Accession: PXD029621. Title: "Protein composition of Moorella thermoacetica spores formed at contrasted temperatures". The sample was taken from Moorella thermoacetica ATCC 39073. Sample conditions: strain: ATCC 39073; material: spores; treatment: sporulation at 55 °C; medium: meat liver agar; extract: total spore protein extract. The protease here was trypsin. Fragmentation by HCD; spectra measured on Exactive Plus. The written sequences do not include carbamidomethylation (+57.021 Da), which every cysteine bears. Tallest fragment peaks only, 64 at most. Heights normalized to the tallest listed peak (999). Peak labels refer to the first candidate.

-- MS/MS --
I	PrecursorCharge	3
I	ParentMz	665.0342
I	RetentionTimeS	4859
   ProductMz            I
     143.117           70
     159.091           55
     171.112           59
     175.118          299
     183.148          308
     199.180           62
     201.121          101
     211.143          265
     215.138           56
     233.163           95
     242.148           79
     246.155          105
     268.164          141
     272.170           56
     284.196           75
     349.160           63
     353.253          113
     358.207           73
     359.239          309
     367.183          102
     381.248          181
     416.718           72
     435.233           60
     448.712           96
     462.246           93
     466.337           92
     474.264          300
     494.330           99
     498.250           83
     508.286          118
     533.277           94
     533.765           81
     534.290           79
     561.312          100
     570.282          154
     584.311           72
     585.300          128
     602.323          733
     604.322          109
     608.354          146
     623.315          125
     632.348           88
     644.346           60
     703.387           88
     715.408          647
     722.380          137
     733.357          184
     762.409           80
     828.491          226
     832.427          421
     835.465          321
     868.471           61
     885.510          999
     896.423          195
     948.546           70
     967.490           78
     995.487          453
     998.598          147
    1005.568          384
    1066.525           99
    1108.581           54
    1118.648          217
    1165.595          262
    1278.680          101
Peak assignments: y1 +R at 175.118, y2 +A at 246.155, y3 +I at 359.239, y4 +D at 474.264, y5 +Q at 602.323, y6 +I at 715.408, y6++ at 358.207, y7 +L at 828.491, y8 +G at 885.510, y9 +L at 998.598, b6 at 561.312, b7 +A at 632.348, b8 +A at 703.387, b9 +E at 832.427, b9++ at 416.718, b10 +Y at 995.487, b10++ at 498.250, b11 +L at 1108.581, b12 +G at 1165.595, b13 +L at 1278.680, y5-H2O at 584.311, y5-NH3 at 585.300, a10 at 967.490, LG-CO internal at 143.117, LG internal at 171.112, IQ internal at 242.148, LGL internal at 284.196, PGGH internal at 349.160, PGGHL internal at 462.246, PGGHLA internal at 533.277
Shortlist:
1. VPGGHLAAEYLGLIQDIAR [99%]
Modified residues: none
Elemental formula: C90H145N25O26
Calculated monoisotopic mass: 1992.0793 Da
Share of listed intensity explained: 59%
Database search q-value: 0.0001
Observed mass: 1992.081 Da
Residues whose order the peaks leave open: V1-L6